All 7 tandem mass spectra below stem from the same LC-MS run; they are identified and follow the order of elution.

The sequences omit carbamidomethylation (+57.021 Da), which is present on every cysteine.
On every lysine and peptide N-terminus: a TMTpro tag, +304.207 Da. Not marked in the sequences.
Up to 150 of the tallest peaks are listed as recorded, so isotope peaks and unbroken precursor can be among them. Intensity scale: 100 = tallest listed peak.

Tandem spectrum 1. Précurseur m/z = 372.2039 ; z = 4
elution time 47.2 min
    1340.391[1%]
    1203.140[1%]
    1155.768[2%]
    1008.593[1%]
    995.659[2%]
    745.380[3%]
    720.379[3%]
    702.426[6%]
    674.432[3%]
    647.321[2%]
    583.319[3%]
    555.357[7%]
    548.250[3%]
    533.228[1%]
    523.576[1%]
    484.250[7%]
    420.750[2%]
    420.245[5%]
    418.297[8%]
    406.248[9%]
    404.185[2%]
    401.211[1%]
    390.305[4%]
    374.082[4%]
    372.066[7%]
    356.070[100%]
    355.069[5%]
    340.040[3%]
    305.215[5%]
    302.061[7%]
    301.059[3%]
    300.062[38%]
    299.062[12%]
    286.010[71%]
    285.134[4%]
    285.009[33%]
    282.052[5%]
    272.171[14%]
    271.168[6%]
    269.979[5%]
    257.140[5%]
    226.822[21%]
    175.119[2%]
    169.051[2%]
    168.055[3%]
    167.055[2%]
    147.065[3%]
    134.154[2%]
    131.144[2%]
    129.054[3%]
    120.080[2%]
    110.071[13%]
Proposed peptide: IHFHVM(+15.99)EPR
Estimated confidence: high, 99%
Fragment ions:
* 272.17 = y2
* 110.07 = immonium H
* 418.30 = b1
* 484.25 = y4-CH4SO
* 555.36 = b2
* 702.43 = b3
* 305.22 = intact tag
* 420.25 = b4++
* 390.31 = a1
* 548.25 = y4
* 583.32 = y5-CH4SO
* 674.43 = a3
* 720.38 = y6-CH4SO
* 175.12 = y1
* 120.08 = immonium F
* 134.15 = reporter ion
* 647.32 = y5
* 131.14 = reporter ion
* 420.75 = b4++ iso1
* 401.21 = y3

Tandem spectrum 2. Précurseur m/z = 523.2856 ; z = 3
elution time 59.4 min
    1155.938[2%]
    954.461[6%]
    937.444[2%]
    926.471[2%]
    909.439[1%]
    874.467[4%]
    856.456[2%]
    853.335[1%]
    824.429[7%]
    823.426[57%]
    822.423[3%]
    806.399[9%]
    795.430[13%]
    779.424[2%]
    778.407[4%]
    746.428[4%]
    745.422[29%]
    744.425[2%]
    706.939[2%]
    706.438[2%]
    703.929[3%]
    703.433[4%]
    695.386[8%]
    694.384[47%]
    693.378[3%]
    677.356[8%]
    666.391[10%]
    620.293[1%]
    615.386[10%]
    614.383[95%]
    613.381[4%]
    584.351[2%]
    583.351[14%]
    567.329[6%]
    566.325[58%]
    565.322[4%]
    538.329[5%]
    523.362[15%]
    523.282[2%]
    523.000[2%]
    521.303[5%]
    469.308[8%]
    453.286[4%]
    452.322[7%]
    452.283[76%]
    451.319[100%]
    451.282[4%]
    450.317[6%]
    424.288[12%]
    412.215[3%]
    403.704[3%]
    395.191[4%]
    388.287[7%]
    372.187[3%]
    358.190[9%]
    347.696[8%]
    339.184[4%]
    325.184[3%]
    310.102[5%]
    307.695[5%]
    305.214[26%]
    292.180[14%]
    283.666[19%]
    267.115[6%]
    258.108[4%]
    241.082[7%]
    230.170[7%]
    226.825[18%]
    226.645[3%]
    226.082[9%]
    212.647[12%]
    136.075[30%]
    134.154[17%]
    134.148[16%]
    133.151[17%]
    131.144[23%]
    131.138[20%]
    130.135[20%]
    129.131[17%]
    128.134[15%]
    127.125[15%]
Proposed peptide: FNQEMYK
Estimated confidence: high, 99%
Fragment ions:
* 451.32 = y1
* 614.38 = y2
* 452.28 = b1
* 566.33 = b2
* 823.43 = b4
* 694.38 = b3
* 136.08 = immonium Y
* 745.42 = y3
* 305.21 = intact tag
* 131.14 = reporter ion
* 130.14 = reporter ion
* 131.14 = reporter ion
* 134.15 = reporter ion
* 133.15 = reporter ion
* 129.13 = reporter ion
* 134.15 = reporter ion
* 127.13 = reporter ion
* 128.13 = reporter ion
* 795.43 = a4
* 424.29 = a1
* 666.39 = a3
* 615.39 = y2 iso1
* 806.40 = b4-NH3
* 677.36 = b3-NH3
* 695.39 = b3 iso1
* 824.43 = b4 iso1
* 452.32 = y1 iso1
* 954.46 = b5
* 567.33 = b2 iso1
* 307.70 = y2++
* 538.33 = a2
* 258.11 = internal QE
* 453.29 = b1 iso1
* 874.47 = y4
* 746.43 = y3 iso1
* 926.47 = a5
* 856.46 = y4-H2O
* 937.44 = b5-NH3
* 523.28 = precursor+++

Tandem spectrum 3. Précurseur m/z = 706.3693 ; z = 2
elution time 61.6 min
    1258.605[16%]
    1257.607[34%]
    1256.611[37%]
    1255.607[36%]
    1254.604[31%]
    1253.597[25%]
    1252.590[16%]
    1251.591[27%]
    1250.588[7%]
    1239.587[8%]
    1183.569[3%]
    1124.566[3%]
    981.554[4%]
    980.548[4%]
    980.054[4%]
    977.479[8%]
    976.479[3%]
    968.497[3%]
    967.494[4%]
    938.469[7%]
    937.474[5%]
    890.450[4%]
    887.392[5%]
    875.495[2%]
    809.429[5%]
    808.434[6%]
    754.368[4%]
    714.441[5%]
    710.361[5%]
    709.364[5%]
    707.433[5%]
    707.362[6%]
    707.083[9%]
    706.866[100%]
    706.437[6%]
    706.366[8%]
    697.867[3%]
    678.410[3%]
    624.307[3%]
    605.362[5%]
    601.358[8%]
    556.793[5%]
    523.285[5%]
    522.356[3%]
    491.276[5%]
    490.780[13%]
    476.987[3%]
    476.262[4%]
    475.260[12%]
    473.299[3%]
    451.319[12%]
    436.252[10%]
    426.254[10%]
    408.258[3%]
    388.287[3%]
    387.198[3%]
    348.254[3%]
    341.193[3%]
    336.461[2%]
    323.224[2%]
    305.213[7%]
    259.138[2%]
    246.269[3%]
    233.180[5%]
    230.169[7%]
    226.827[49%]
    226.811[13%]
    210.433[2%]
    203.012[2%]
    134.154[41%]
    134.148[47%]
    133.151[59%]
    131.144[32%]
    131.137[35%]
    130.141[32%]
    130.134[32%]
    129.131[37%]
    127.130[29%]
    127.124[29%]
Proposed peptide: MSWVEAQTR
Estimated confidence: fairly high, 90%
Fragment ions:
* 133.15 = reporter ion
* 134.15 = reporter ion
* 134.15 = reporter ion
* 129.13 = reporter ion
* 131.14 = reporter ion
* 130.14 = reporter ion
* 130.13 = reporter ion
* 131.14 = reporter ion
* 127.13 = reporter ion
* 127.12 = reporter ion
* 475.26 = y4
* 436.25 = b1
* 706.37 = precursor++
* 305.21 = intact tag
* 808.43 = b4
* 523.29 = b2
* 709.36 = b3
* 937.47 = b5
* 476.26 = y4 iso1
* 408.26 = a1
* 976.48 = y8
* 387.20 = y3-NH3
* 259.14 = y2-NH3

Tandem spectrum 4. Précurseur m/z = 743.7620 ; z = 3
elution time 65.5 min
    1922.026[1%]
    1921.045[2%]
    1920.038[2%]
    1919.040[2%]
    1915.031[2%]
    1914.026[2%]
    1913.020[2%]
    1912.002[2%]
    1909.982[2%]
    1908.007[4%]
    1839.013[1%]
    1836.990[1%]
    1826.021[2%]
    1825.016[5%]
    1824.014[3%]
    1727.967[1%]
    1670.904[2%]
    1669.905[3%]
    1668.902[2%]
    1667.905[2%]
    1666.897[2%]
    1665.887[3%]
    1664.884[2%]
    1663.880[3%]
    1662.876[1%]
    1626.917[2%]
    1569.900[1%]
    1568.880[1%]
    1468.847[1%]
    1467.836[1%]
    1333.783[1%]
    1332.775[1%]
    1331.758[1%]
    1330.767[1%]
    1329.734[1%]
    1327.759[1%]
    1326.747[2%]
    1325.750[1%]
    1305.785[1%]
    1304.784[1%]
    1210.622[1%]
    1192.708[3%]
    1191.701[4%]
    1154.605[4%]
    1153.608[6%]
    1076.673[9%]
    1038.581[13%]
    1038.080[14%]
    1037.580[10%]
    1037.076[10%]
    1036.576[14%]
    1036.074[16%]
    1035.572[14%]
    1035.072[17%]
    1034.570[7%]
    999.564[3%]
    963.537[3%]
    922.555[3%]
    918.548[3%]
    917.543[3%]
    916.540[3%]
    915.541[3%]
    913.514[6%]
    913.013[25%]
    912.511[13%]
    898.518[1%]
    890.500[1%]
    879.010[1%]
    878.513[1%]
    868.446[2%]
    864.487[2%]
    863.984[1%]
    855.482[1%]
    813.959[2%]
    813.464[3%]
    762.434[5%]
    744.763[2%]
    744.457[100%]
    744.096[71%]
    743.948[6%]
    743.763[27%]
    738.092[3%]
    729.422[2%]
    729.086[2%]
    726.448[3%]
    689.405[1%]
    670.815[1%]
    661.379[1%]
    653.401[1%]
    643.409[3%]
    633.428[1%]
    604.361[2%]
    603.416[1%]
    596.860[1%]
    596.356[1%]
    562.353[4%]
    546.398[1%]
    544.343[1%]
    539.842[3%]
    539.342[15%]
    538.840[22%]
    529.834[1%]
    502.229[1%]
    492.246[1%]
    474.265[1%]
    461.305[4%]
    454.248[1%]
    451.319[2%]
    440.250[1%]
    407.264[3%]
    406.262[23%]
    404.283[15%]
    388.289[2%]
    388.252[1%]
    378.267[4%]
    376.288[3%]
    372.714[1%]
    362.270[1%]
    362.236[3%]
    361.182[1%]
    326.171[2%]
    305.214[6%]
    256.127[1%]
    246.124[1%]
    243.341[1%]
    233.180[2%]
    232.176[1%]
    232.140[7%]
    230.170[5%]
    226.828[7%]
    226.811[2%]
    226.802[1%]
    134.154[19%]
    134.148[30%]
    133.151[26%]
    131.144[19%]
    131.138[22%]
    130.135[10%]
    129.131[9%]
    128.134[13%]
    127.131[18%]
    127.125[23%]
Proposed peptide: TPTGTYIDGIKLEGR
Estimated confidence: high, 99%
Fragment ions:
* 744.10 = precursor+++ iso1
* 134.15 = reporter ion
* 743.76 = precursor+++
* 133.15 = reporter ion
* 913.01 = y14++ iso1
* 127.13 = reporter ion
* 406.26 = b1
* 538.84 = y7++
* 131.14 = reporter ion
* 134.15 = reporter ion
* 131.14 = reporter ion
* 127.13 = reporter ion
* 539.34 = y7++ iso1
* 912.51 = y14++
* 128.13 = reporter ion
* 130.14 = reporter ion
* 129.13 = reporter ion
* 1076.67 = y7
* 232.14 = y2
* 913.51 = y14++ iso2
* 1153.61 = b8
* 305.21 = intact tag
* 1825.02 = y14 iso1
* 762.43 = b5
* 1154.61 = b8 iso1
* 1191.70 = y8
* 378.27 = a1
* 1824.01 = y14
* 999.56 = b13++
* 813.46 = y12++
* 738.09 = precursor-NH3+++
* 539.84 = y7++ iso2
* 1192.71 = y8 iso1
* 407.26 = b1 iso1
* 813.96 = y12++ iso1
* 604.36 = b3
* 1826.02 = y14 iso2
* 864.49 = y13++ iso1
* 361.18 = y3
* 1467.84 = y10
* 474.27 = y4
* 661.38 = b4
* 878.51 = b11++
* 1468.85 = y10 iso1
* 1304.78 = y9
* 1305.79 = y9 iso1
* 879.01 = b11++ iso1
* 603.42 = internal GIK
* 863.98 = y13++
* 1568.88 = y11
* 1210.62 = b9
* 529.83 = y7-H2O++
* 596.86 = y8++ iso1
* 596.36 = y8++
* 256.13 = internal PTG

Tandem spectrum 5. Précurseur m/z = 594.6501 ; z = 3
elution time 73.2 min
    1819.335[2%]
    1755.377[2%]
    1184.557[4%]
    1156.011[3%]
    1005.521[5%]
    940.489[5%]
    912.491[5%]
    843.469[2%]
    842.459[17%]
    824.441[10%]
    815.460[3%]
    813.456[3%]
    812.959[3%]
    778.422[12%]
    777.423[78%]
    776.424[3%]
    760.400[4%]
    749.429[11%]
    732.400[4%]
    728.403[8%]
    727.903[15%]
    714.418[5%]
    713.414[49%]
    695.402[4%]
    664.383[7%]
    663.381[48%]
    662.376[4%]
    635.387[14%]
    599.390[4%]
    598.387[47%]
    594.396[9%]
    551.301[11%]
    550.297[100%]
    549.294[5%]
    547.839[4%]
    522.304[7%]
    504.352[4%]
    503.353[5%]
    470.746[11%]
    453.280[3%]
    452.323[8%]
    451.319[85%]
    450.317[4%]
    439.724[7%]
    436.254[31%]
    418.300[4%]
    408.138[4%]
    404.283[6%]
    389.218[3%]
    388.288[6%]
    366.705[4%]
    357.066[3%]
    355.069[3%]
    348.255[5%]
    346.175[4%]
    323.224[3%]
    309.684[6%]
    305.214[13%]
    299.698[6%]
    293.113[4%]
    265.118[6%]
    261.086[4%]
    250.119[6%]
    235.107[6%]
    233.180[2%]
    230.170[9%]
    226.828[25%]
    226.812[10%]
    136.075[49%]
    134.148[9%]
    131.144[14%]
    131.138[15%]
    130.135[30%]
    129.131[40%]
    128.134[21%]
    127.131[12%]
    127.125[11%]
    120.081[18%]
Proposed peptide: MNLNYEDFK
Estimated confidence: high, 99%
Fragment ions:
* 550.30 = b2
* 451.32 = y1
* 777.42 = b4
* 136.08 = immonium Y
* 713.41 = y3
* 663.38 = b3
* 598.39 = y2
* 129.13 = reporter ion
* 436.25 = b1
* 130.14 = reporter ion
* 128.13 = reporter ion
* 120.08 = immonium F
* 842.46 = y4
* 131.14 = reporter ion
* 131.14 = reporter ion
* 635.39 = a3
* 305.21 = intact tag
* 778.42 = b4 iso1
* 127.13 = reporter ion
* 127.13 = reporter ion
* 551.30 = b2 iso1
* 749.43 = a4
* 824.44 = y4-H2O
* 134.15 = reporter ion
* 452.32 = y1 iso1
* 522.30 = a2
* 664.38 = b3 iso1
* 299.70 = y2++
* 265.12 = internal YE-CO
* 912.49 = a5
* 714.42 = y3 iso1
* 1005.52 = y5
* 940.49 = b5
* 293.11 = internal YE
* 695.40 = y3-H2O
* 599.39 = y2 iso1
* 408.14 = internal YED
* 1184.56 = b7
* 760.40 = b4-NH3
* 843.47 = y4 iso1

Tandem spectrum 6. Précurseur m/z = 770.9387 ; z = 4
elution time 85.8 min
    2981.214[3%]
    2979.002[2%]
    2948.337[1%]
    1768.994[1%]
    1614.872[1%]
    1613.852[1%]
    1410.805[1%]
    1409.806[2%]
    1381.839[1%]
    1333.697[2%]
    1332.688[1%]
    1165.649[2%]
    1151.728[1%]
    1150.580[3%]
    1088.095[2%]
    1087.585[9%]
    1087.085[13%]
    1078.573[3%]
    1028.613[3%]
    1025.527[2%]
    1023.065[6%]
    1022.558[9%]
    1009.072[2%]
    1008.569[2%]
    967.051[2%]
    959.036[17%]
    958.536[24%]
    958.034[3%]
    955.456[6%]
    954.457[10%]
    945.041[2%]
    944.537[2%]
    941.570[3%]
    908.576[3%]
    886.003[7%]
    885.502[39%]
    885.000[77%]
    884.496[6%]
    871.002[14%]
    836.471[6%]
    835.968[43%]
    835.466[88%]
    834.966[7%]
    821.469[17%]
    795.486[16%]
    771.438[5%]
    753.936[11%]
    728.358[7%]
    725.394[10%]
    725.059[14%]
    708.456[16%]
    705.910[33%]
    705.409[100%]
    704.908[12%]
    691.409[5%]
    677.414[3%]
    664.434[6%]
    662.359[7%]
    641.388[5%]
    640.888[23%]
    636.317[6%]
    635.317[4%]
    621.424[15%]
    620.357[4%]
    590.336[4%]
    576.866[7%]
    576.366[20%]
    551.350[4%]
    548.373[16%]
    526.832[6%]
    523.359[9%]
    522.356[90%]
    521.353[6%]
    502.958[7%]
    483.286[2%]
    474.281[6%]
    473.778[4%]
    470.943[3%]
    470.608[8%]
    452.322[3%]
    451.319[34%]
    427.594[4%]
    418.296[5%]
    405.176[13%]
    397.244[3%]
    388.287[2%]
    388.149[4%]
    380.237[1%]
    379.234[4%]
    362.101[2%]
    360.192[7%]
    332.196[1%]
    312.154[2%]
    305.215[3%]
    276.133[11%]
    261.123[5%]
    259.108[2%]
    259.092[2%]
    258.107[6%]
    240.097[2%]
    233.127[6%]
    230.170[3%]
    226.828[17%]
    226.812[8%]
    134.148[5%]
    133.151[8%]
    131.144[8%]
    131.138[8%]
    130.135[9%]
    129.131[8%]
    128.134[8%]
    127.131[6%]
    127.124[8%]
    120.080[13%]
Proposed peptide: LSDKVEEPYVFQELSSVAK
Estimated confidence: high, 99%
Fragment ions:
* 705.41 = b7++
* 522.36 = y2
* 835.47 = b9++
* 885.00 = b10++
* 835.97 = b9++ iso1
* 885.50 = b10++ iso1
* 451.32 = y1
* 705.91 = b7++ iso1
* 958.54 = b11++
* 640.89 = b6++
* 576.37 = b5++
* 959.04 = b11++ iso1
* 795.49 = y5
* 708.46 = y4
* 621.42 = y3
* 1087.09 = b13++
* 120.08 = immonium F
* 405.18 = internal FQE
* 276.13 = internal FQ
* 753.94 = b8++
* 523.36 = y2 iso1
* 1087.59 = b13++ iso1
* 1022.56 = b12++
* 130.14 = reporter ion
* 133.15 = reporter ion
* 131.14 = reporter ion
* 128.13 = reporter ion
* 131.14 = reporter ion
* 129.13 = reporter ion
* 127.12 = reporter ion
* 886.00 = b10++ iso2
* 360.19 = internal PYV
* 576.87 = b5++ iso1
* 258.11 = internal QE
* 1023.07 = b12++ iso1
* 836.47 = b9++ iso2
* 127.13 = reporter ion
* 526.83 = b4++
* 233.13 = internal PY-CO
* 641.39 = b6++ iso1
* 134.15 = reporter ion
* 261.12 = internal PY
* 418.30 = b1
* 620.36 = b3
* 635.32 = internal PYVFQ
* 305.22 = intact tag
* 908.58 = y6
* 452.32 = y1 iso1
* 1078.57 = b13-NH3++
* 259.11 = internal QE iso1
* 1409.81 = b7
* 240.10 = internal QE-H2O
* 259.09 = internal EE
* 1088.10 = b13++ iso2
* 1768.99 = b10
* 1151.73 = b5
* 1410.81 = b7 iso1

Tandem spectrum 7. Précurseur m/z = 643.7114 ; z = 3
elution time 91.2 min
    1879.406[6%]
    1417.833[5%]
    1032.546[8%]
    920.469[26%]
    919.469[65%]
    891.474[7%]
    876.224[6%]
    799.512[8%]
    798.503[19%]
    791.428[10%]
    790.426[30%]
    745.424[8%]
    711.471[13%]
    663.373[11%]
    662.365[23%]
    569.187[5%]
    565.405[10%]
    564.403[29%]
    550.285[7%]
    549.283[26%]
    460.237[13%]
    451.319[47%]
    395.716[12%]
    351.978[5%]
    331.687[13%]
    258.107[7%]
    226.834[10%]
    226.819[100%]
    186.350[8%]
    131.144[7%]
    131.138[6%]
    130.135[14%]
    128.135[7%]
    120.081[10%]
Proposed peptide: EDLQEIVSFLK
Estimated confidence: high, 99%
Fragment ions:
* 919.47 = b5
* 451.32 = y1
* 790.43 = b4
* 564.40 = y2
* 549.28 = b2
* 920.47 = b5 iso1
* 662.37 = b3
* 798.50 = y4
* 130.14 = reporter ion
* 711.47 = y3
* 663.37 = b3 iso1
* 565.41 = y2 iso1
* 120.08 = immonium F
* 791.43 = b4 iso1
* 799.51 = y4 iso1
* 1032.55 = b6
* 891.47 = a5
* 550.29 = b2 iso1
* 258.11 = internal QE
* 131.14 = reporter ion
* 128.14 = reporter ion
* 131.14 = reporter ion

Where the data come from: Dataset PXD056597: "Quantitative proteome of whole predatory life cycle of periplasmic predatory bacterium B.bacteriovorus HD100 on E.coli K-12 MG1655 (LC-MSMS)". The sample comes from Bdellovibrio bacteriovorus HD100. Experimental condition: strain: HD100 and K-12 MG1655; material: cell pellet; genotype: wild type; medium: Ca/HEPES buffer. Peptides were produced with trypsin as the protease. The instrument in this experiment was Orbitrap Fusion Lumos.